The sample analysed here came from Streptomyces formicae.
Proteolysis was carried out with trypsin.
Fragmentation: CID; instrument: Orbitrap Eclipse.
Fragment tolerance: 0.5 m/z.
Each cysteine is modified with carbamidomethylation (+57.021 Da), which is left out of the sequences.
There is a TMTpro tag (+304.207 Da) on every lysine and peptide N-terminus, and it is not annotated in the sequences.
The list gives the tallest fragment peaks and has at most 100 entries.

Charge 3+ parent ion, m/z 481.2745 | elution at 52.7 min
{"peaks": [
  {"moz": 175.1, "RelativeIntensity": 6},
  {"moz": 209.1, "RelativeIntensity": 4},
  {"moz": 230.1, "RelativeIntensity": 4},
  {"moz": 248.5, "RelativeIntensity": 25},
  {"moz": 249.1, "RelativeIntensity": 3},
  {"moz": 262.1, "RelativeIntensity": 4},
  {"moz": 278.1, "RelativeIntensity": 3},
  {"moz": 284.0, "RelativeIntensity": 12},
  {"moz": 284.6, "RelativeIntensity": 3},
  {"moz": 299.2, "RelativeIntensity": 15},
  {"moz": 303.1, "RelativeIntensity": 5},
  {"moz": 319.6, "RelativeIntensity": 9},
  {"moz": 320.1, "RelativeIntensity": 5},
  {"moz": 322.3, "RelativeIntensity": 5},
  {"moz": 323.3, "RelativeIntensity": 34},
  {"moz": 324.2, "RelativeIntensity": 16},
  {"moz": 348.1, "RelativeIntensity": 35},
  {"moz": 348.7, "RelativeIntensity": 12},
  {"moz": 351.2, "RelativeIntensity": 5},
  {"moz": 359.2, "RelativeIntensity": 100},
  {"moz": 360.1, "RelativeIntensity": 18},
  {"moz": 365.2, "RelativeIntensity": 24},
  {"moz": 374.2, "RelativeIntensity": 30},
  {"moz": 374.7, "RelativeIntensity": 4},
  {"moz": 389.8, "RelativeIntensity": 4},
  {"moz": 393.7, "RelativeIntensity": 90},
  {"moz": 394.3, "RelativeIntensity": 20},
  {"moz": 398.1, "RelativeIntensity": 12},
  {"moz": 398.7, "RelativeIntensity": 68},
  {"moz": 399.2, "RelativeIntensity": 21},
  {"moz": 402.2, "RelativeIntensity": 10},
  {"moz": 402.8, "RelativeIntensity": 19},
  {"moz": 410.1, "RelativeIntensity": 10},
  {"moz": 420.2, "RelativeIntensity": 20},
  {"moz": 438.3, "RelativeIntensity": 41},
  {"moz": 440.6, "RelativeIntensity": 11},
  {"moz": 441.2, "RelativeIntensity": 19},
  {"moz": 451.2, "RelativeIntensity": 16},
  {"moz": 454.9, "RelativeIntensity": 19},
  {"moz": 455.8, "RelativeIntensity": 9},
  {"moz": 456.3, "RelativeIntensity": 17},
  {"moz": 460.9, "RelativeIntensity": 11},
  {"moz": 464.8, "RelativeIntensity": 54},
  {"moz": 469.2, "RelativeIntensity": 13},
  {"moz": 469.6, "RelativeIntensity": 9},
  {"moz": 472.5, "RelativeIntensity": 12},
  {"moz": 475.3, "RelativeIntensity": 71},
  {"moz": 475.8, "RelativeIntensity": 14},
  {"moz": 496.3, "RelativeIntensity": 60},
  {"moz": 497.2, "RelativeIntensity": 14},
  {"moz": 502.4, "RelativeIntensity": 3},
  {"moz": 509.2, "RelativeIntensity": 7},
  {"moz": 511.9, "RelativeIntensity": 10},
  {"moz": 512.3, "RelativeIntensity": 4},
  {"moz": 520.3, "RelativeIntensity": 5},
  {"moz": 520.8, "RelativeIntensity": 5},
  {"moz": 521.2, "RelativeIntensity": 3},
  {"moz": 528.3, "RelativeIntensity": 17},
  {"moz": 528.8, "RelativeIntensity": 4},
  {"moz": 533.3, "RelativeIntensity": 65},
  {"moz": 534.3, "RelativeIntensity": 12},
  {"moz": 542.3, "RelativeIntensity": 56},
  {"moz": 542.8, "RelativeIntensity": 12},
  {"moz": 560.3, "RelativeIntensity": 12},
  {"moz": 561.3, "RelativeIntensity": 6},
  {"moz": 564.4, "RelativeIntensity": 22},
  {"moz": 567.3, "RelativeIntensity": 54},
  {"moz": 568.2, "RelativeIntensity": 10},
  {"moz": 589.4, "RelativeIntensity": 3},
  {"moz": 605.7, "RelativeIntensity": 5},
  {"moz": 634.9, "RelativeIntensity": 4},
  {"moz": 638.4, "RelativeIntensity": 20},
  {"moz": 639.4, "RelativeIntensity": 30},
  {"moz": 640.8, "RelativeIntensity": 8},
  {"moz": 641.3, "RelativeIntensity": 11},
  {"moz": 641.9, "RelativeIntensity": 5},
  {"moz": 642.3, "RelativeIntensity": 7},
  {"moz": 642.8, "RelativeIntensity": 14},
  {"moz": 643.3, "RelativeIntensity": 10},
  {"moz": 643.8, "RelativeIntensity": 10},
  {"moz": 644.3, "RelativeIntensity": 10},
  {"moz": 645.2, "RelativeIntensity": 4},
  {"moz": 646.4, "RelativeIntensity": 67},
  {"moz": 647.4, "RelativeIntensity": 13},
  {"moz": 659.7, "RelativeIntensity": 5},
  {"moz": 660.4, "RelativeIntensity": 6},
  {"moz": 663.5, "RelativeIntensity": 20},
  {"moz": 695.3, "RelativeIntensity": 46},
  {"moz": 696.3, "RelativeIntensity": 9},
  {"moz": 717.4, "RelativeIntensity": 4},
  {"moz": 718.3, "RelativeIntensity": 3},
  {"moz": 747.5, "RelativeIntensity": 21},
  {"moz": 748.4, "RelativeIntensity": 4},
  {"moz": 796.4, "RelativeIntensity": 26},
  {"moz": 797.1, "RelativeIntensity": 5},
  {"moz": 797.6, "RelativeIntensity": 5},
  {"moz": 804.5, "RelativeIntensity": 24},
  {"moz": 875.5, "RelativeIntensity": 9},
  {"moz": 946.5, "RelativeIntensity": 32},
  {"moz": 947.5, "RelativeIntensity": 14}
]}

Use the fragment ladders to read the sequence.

Converting the precursor at m/z 481.2745 (3+) to neutral mass gives 1440.802 Da.

y series (read from the C-terminus; start 19.018, water plus a proton):
y1 175.1: +156.1 = R
y2 262.1: +87.0 = S
y3 359.2: +97.1 = P
y4 496.3: +137.1 = H
y5 567.3: +71.0 = A
y6 638.4: +71.1 = A
y7 695.3: +56.9 = G
y8 796.4: +101.1 = T
Going from the last y ion to the whole peptide (MH+): 645.4 = residues left unassigned

b series, read from the N-terminus, beginning at a proton (1.007):
b1 420.2: +419.2 = D with the terminal +304.21
b2 533.3: +113.1 = L/I
b3 646.4: +113.1 = L/I
b4 747.5: +101.1 = T
b5 804.5: +57.0 = G
b6 875.5: +71.0 = A
b7 946.5: +71.0 = A

The matched peptide reads DLLTGAAHPSR and has a calculated mass of 1440.801 Da. The masses do not tell L from I, so that choice is not read from the ladders.

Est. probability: 99%
Annotation:
* 359.2 = y(3)
* 393.7 = b(5)-H2O++
* 475.3 = prec-H2O+++
* 398.7 = y(8)++
* 646.4 = b(3)
* 533.3 = b(2)
* 496.3 = y(4)
* 542.3 = b(8)++
* 567.3 = y(5)
* 464.8 = b(7)-H2O++
* 695.3 = y(7)
* 438.3 = b(6)++
* 348.1 = y(7)++
* 946.5 = b(7)
* 796.4 = y(8)
* 804.5 = b(5)
* 747.5 = b(4)
* 638.4 = y(6)
* 420.2 = b(1)
* 402.8 = b(5)++
* 360.1 = y(3) iso1
* 497.2 = y(4) iso1
* 947.5 = b(7) iso1
* 647.4 = b(3) iso1
* 534.3 = b(2) iso1
* 511.9 = y(10)++
* 568.2 = y(5) iso1
* 875.5 = b(6)
* 696.3 = y(7) iso1
* 319.6 = y(6)++
* 175.1 = y(1)
* 748.4 = b(4) iso1
* 262.1 = y(2)